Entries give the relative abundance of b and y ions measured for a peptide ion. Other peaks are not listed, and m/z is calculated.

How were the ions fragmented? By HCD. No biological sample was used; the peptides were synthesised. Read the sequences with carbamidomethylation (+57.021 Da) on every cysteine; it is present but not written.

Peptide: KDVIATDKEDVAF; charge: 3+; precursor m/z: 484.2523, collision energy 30
166.086	100	y1+
237.123	14	y2+
244.129	9	b2+
343.198	10	b3+
456.282	14	b4+
500.769	3	b9++
527.319	11	b5+
558.283	23	b10++
607.817	11	b11++
628.366	4	b6+
643.335	5	b12++
743.393	6	b7+
871.488	2	b8+
1000.531	2	b9+
1115.558	1	b10+

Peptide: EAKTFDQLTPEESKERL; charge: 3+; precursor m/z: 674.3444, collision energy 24
494.259	100	y8++
517.761	15	b9++
544.783	23	y9++
665.354	38	y11++
761.415	8	y6+
796.402	15	y13++
820.384	15	b7+
846.926	23	y14++
933.468	8	b8+
987.511	92	y8+
1034.515	8	b9+
1088.558	15	y9+

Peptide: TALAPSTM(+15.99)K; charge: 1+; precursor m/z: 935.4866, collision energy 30
147.113	2	y1+
173.092	6	b2+
286.176	23	b3+
294.148	10	y2+
357.213	9	b4+
395.196	11	y3+
579.281	100	y5+
642.346	5	b7+
650.318	21	y6+
763.402	5	y7+
789.381	4	b8+

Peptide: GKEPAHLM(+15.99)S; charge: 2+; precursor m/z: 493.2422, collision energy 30
106.050	6	y1+
186.124	73	b2+
253.085	13	y2+
310.661	5	b6++
315.166	53	b3+
366.169	9	y3+
367.203	7	b7++
412.219	2	b4+
440.721	15	b8++
464.731	6	y8++
483.256	2	b5+
503.228	18	y4+
574.265	6	y5+
620.315	10	b6+
671.318	100	y6+
733.399	8	b7+
800.361	37	y7+

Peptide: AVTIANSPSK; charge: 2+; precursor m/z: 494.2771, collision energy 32
147.113	9	y1+
171.113	40	b2+
234.145	4	y2+
272.160	17	b3+
331.198	30	y3+
358.701	3	y7++
409.224	3	y8++
418.230	18	y4+
532.273	17	y5+
603.310	100	y6+
716.394	36	y7+
754.409	2	b8+
817.441	89	y8+
916.510	1	y9+

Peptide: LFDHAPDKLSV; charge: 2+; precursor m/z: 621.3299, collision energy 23
118.086	4	y1+
205.118	32	y2+
261.160	12	b2+
318.202	5	y3+
376.187	5	b3+
433.740	18	y8++
446.297	7	y4+
462.732	21	b8++
491.254	30	y9++
513.246	21	b4+
519.274	84	b9++
562.790	100	b10++
564.788	14	y10++
584.283	51	b5+
658.377	54	y6+
729.414	29	y7+
796.362	9	b7+
866.473	6	y8+
924.457	21	b8+
981.500	11	y9+
1037.542	22	b9+

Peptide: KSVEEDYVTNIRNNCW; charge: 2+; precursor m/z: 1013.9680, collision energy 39
205.097	4	y1+
216.134	31	b2+
315.203	24	b3+
365.128	19	y2+
444.245	11	b4+
573.288	19	b5+
670.314	9	y10++
688.315	26	b6+
749.315	44	y5+
851.378	11	b7+
862.399	28	y6+
950.447	6	b8+
976.442	41	y7+
1077.489	100	y8+
1176.558	50	y9+
1339.621	61	y10+
1454.648	20	y11+
1583.691	11	y12+

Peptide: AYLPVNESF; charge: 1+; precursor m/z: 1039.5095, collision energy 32
166.086	7	y1+
235.108	77	b2+
253.118	20	y2+
348.192	23	b3+
382.161	3	y3+
445.245	14	b4+
496.204	18	y4+
544.313	4	b5+
595.272	3	y5+
658.356	3	b6+
692.325	100	y6+
787.398	6	b7+
805.409	13	y7+

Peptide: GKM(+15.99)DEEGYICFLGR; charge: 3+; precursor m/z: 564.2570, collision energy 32
175.119	5	y1+
186.124	2	b2+
232.140	12	y2+
326.665	10	y5++
345.224	17	y3+
383.207	5	y6++
448.186	3	b4+
463.682	2	b8++
492.293	38	y4+
577.229	4	b5+
652.324	100	y5+
706.271	4	b6+
763.293	10	b7+
765.408	29	y6+
926.356	25	b8+
985.492	3	y8+
1039.440	4	b9+

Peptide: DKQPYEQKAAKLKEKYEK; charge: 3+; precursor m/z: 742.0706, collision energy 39
147.113	54	y1+
244.129	90	b2+
276.155	29	y2+
372.188	100	b3+
439.219	58	y3+
567.314	33	y4+
696.356	22	y5+
824.451	35	y6+
878.486	10	y14++
927.012	30	y15++
937.535	26	y7+
1065.630	10	y8+
1136.667	16	y9+
1207.704	19	y10+
1335.799	10	y11+

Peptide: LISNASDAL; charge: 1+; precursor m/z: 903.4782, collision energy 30
227.175	59	b2+
314.207	19	b3+
428.250	19	b4+
499.287	100	b5+
586.320	20	b6+
590.278	20	y6+
677.310	24	y7+
701.346	27	b7+
772.384	27	b8+

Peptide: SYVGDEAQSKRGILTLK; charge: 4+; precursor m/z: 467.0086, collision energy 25
147.113	13	y1+
251.103	27	b2+
260.197	2	y2+
350.171	2	b3+
405.591	2	y11+++
448.605	14	y12+++
486.947	7	y13+++
505.954	70	y14+++
508.335	3	y9++
538.977	100	y15+++
572.364	5	y10++
593.332	5	y16+++
607.883	12	y11++
672.404	14	y12++
729.917	13	y13++
758.428	45	y14++